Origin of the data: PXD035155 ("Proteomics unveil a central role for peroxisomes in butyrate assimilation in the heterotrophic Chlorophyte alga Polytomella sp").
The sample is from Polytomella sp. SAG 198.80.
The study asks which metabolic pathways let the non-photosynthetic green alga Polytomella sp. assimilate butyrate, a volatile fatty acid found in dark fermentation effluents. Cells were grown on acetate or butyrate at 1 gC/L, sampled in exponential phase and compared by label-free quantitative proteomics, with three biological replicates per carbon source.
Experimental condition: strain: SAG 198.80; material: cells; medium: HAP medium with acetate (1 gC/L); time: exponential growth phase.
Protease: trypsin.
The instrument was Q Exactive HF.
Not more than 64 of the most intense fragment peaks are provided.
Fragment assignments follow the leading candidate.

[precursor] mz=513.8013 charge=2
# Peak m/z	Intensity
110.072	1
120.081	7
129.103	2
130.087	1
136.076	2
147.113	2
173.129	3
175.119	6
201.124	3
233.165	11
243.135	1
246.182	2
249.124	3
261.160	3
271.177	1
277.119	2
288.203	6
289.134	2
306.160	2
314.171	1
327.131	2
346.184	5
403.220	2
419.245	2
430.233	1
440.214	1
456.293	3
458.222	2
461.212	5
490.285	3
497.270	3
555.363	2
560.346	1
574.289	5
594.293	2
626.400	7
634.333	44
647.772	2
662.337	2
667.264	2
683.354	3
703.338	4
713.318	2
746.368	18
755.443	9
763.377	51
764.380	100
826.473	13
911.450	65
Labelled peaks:
- 175.119: y1 +R
- 456.293: y4 +LAP
- 555.363: y5 +V
- 626.400: y6 +A
- 826.473: y8 +AE
- 201.124: b2 +SL
- 173.129: a2
Best match: SLAEAVLAPR
ID confidence: 0.90
Next best: none found
Mods: none; Theoretical neutral mass: 1025.5869 Da; Backbone bonds with an ion: 5 of 9; Protein: protein-L-isoaspartate(D-aspartate) O-methyltransferase (PPAR00522_LOCUS15315, A0A7S0YKS6); Location: 169-178; Measured neutral mass: 1025.588 Da; Residues the ladder does not order: S1-L2, A3-E4, L7-P9
Likely also present: IFEGSALMR/2 at m/z 512.27, with b2 261.160, y2 306.160, y3 419.245, y4 490.285, y6 634.333, y7 763.377